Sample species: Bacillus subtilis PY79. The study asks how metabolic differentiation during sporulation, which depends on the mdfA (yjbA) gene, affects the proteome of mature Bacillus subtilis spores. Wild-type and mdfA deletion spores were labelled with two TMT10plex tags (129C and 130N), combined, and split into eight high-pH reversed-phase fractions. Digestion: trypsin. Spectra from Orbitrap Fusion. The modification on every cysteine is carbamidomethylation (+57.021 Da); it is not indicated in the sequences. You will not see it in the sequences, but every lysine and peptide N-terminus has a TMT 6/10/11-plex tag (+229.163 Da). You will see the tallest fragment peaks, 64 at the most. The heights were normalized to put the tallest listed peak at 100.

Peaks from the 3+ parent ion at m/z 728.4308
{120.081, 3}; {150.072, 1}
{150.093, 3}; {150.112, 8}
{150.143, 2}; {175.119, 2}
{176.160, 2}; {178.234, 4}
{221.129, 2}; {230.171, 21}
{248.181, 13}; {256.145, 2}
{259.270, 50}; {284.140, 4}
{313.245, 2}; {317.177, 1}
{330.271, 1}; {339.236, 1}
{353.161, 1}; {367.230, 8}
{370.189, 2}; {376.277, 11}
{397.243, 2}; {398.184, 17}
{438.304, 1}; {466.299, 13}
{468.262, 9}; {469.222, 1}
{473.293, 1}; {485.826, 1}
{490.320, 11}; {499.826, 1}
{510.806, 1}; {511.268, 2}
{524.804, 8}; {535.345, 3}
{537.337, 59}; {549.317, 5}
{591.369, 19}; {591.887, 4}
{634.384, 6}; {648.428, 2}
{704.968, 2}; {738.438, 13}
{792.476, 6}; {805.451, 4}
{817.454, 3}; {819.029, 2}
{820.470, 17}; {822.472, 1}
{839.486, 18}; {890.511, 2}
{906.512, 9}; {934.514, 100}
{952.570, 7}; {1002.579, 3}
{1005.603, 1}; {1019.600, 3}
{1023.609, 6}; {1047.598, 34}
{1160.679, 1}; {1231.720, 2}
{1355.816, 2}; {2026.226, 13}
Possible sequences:
- HVAPWNILAITFTNK (firm, 99%)
PTMs: only the fixed ones | Molecular formula: C98[13C]8H165N23[15N]2O24 | Precursor mass error: +1.7 ppm | Intensity explained: 71% | Bonds covered: 14 of 14 | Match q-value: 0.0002 | Source protein: ATP-dependent DNA helicase PcrA (pcrA, O34580) | Measured neutral mass: 2182.271 Da | Residues the ladder does not order: none
Annotated peaks: 120.081 = F immonium, 230.171 = whole tag, 256.145 = internal PW-28, 284.140 = internal PW, 339.236 = a1, 367.230 = b1, 376.277 = y1, 398.184 = internal PWN, 438.304 = a2, 466.299 = b2, 469.222 = internal APWN, 473.293 = y2-17, 490.320 = y2, 511.268 = internal PWNI, 537.337 = b3, 591.369 = y3, 634.384 = b4, 738.438 = y4, 792.476 = a5, 820.470 = b5, 839.486 = y5, 906.512 = a6, 934.514 = b6, 952.570 = y6, 1005.603 = y7-18, 1019.600 = a7, 1023.609 = y7, 1047.598 = b7, 1160.679 = b8, 1231.720 = b9